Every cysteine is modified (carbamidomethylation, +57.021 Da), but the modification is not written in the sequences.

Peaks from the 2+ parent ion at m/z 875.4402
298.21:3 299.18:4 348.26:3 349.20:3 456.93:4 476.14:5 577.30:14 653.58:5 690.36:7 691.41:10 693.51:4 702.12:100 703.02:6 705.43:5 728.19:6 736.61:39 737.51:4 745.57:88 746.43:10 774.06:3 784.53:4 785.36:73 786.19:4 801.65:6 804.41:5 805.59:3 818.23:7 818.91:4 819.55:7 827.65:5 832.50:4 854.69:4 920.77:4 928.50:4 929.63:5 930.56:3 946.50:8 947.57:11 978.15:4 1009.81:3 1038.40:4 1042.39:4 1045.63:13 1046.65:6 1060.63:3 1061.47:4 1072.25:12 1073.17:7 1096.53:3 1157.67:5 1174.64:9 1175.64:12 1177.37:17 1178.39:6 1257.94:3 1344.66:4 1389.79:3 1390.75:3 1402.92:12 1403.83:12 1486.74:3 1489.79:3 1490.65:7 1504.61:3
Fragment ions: 476.14 y4, 577.30 y5 +T, 690.36 y6 +L, 946.50 y8 +QQ, 1045.63 y9 +V, 1174.64 y10 +E, 702.12 y12 2+ +PM, 1489.79 y13 +S, 745.57 y13 2+, 818.91 y14 2+ +F, 348.26 b3 +IFS, 705.43 b6 +PME, 804.41 b7 +V, 1060.63 b9 +QQ, 1389.79 b12 +LTD, 1504.61 b13 +D, 928.50 y8-H2O, 1157.67 y10-NH3, 736.61 y13-H2O 2+, 1486.74 b13-H2O, 805.59 b7 iso1, 1046.65 y9 iso1, 1390.75 b12 iso1
Best candidate: IFSPMEVQQLTDDVK (0.99)
Mods: none | Elemental formula: C77H124N18O26S | Precursor error: +0.2 ppm | Explained intensity: 52% | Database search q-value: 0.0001 | Measured neutral mass: 1748.866 Da

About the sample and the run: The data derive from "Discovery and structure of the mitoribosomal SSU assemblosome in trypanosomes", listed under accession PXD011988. Species of origin: Trypanosoma brucei brucei TREU927. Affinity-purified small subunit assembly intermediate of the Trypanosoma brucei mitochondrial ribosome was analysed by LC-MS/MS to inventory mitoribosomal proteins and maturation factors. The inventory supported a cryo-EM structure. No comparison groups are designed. Conditions of this sample: strain: TREU927; material: affinity-purified mitoribosomal small subunit assembly intermediate. Peptides were produced with trypsin as the protease. For these measurements the instrument was LTQ Orbitrap Elite. MS2 resolution: low (0.5 m/z tolerance).